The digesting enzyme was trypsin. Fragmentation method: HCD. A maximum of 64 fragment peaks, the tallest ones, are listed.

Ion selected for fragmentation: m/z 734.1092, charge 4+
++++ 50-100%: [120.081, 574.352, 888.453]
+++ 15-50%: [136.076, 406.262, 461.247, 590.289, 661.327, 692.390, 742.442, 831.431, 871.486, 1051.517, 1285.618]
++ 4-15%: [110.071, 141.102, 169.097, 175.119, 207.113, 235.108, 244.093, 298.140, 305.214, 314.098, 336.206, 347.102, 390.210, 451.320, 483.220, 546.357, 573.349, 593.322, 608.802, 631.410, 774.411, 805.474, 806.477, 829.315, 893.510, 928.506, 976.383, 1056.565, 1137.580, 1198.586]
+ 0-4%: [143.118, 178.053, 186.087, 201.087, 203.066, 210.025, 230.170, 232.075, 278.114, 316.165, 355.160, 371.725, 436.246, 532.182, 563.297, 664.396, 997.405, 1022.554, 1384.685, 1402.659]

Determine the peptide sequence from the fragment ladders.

With m/z 734.1092 and charge 4+, the precursor has a neutral mass of 2932.408 Da.

The y series goes from the C-terminus, and its starting value is water plus a proton (19.018):
y1 175.119: +156.101 = R
y3 390.210: +215.091 = tentatively N + T, or Q + S, order unknown
y4 461.247: +71.037 = A
y5 590.289: +129.042 = E
y6 661.327: +71.038 = A
y7 774.411: +113.084 = L/I
y8 831.431: +57.020 = G
y9 888.453: +57.022 = G
y10 1051.517: +163.064 = Y
y11 1198.586: +147.069 = F
y12 1285.618: +87.032 = S
y13 1384.685: +99.067 = V
The last y ion falls 1548.73 short of MH+, which corresponds to an unassigned stretch

b series, read from the N-terminus, starting from a proton (1.007):
b1 406.262: +405.255 = T with the terminal +304.21
b3 574.352: +168.090 = tentatively A + P, order unknown
b5 742.442: +168.090 = tentatively A + P, order unknown
b6 871.486: +129.044 = E
b7 928.506: +57.020 = G
b8 1056.565: +128.059 = Q
b? 1402.659: +346.094 = tentatively C(+57.02) + W, order unknown

Between the cleavages of b 1402.659 and y 1384.685, by the precursor mass: 147.08 = F

That gives (tmtpro)-T{168.090}{168.090}EGQ{346.094}FVSFYGGLAEA{215.091}R; these steps do not settle the rest. Mass does not tell L from I, so L stands for either.

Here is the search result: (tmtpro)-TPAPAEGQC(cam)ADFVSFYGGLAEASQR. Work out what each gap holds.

PA weighs 168.090, for the gap of 168.090.
PA weighs 168.090, for the gap of 168.090.
C(cam)AD weighs 346.095, for the gap of 346.094.
SQ weighs 215.091, for the gap of 215.091.
Peptide mass: 2932.399 Da (calculated).

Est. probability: 99%
Explained peaks:
immonium F: 120.08
immonium Y: 136.08
int PA-CO: 141.10
int PA: 169.10
y1: 175.12
int GQ: 186.09
int AE: 201.09
int SF-CO: 207.11
int C(cam)A: 232.08
int SF: 235.11
int YGG: 278.11
int PAE: 298.14
intact tag: 305.21
int C(cam)AD: 347.10
int PAEG: 355.16
y3: 390.21
b1: 406.26
y4: 461.25
int PAEGQ: 483.22
a3: 546.36
b3: 574.35
y5: 590.29
y6: 661.33
b5: 742.44
y7: 774.41
y8: 831.43
b6: 871.49
y9: 888.45
b7: 928.51
y10: 1051.52
b8: 1056.57
y11: 1198.59
y12: 1285.62
y13: 1384.69
b11: 1402.66